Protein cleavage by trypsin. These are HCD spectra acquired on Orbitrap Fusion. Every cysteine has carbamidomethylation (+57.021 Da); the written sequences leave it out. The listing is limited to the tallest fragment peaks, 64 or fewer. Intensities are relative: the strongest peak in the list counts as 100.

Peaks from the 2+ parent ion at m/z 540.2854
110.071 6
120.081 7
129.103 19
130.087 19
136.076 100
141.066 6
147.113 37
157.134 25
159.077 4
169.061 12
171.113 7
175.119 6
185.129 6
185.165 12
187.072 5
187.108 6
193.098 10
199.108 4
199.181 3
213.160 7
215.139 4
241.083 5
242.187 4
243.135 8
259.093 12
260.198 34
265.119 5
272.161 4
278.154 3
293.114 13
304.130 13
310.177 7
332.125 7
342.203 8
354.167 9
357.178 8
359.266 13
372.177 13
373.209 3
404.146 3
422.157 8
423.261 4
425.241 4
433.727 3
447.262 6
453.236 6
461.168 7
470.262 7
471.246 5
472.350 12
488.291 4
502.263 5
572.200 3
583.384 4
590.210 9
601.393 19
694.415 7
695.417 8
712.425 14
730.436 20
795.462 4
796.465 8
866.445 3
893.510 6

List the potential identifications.
EGYEELVIK, confident

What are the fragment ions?
y(1)-H2O at 129.103; y(1)-NH3 at 130.087; immonium Y at 136.076; y(1) at 147.113; a(2) at 159.077; b(2)-H2O at 169.061; int. LV-CO at 185.165; b(2) at 187.072; int. LV at 213.160; int. EL-CO at 215.139; int. EE-H2O at 241.083; y(2)-H2O at 242.187; int. EL at 243.135; int. EE at 259.093; y(2) at 260.198; int. YE-CO at 265.119; int. YE at 293.114; b(3)-H2O at 332.125; int. ELV at 342.203; int. EEL-H2O at 354.167; y(3) at 359.266; int. EEL at 372.177; int. YEE-H2O at 404.146; int. YEE at 422.157; b(4)-H2O at 461.168; int. EELV at 471.246; y(4) at 472.350; y(5)-H2O at 583.384; b(5)-H2O at 590.210; y(5) at 601.393; y(6)-H2O at 712.425; y(6) at 730.436
Further peaks fit a co-eluting peptide: ALPTSAIIYK, 2+, precursor 538.82. Ions: b(2) at 185.129; y(2) at 310.177; y(3) at 423.261; b(5) at 470.262; y(6) at 694.415; y(7) at 795.462